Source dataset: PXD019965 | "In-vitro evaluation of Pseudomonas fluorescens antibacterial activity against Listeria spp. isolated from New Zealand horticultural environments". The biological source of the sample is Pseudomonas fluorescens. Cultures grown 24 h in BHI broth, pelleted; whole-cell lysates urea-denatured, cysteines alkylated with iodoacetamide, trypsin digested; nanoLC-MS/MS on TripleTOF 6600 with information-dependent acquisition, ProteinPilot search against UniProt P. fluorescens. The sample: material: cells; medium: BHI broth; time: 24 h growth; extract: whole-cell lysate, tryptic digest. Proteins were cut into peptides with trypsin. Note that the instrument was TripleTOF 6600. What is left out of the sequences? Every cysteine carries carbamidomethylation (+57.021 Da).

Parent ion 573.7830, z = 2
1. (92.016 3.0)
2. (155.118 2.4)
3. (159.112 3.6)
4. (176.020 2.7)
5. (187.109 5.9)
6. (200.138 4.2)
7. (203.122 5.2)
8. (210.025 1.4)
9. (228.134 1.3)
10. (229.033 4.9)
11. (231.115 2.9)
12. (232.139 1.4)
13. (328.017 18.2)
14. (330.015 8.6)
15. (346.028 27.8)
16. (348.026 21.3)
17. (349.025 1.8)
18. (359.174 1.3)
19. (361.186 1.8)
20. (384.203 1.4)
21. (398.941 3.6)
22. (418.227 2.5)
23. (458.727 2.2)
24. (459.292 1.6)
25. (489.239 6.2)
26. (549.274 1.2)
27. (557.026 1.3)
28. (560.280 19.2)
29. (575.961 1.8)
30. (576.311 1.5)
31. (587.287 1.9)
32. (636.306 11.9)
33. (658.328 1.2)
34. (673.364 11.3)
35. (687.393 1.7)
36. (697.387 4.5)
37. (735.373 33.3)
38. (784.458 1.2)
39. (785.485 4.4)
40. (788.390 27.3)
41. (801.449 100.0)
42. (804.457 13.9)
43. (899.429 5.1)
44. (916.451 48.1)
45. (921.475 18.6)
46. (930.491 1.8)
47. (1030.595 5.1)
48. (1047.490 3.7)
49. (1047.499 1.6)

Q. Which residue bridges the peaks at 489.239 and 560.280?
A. Gap 71.041: alanine (A), residue mass 71.037.

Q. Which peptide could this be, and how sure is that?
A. VMQDLAQEGR
Confidence: 0.99

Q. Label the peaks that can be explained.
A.
916.451 y8
788.390 y7
560.280 y5
673.364 y6
489.239 y4
203.122 a2
899.429 y8-NH3
1047.490 y9
231.115 b2
458.727 y8²⁺
587.287 b5
361.186 y3
232.139 y2
359.174 b3
658.328 b6